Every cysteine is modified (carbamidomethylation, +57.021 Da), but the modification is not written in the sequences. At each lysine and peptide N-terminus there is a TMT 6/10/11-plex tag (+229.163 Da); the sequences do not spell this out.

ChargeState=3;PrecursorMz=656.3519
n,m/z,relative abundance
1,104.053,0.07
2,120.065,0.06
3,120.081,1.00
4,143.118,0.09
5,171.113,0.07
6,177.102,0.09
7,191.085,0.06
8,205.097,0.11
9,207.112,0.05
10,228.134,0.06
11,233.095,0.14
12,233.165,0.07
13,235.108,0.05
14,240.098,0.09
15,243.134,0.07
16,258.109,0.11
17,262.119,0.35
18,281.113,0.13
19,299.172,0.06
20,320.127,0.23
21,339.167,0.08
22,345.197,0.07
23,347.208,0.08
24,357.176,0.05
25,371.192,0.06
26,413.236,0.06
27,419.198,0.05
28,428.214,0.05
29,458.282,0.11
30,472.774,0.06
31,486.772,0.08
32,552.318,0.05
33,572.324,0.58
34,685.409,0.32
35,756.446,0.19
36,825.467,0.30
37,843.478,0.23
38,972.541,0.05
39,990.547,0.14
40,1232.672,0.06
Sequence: DINLASFIEQVAVSMT, probability 99%
Formula: C84[13C]4H144N19[15N]O28S
Theoretical neutral mass: 1966.0284 Da
Share of listed intensity explained: 79%
Cleavages seen: 9 of 15
Source protein: Pterin-4-alpha-carbinolamine dehydratase (Pcbd1, P61459)
Observed mass: 1966.034 Da
Order not shown by the fragments: I8-E9, Q10-M15
What each peak is:
120.081,Imm-F
572.324,b3
685.409,b4
825.467,b6-H2O
320.127,y3-H2O
843.478,b6
756.446,b5
233.095,y2-H2O
990.547,b7
458.282,b2
258.109,int. EQ
143.118,int. VA-CO
240.098,int. EQ-H2O
339.167,int. EQV-H2O
171.113,int. VA
345.197,b1
243.134,int. IE
104.053,Imm-M
120.065,y1
371.192,int. IEQ
228.134,int. IN
299.172,int. NLA
1232.672,b9
972.541,b7-H2O
207.112,int. SF-CO
428.214,int. EQVA
357.176,int. EQV
235.108,int. SF
419.198,y4-H2O

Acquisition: In terms of species, the sample is from Rattus norvegicus. Proteins were cut into peptides with trypsin. Instrument = LTQ Orbitrap Elite.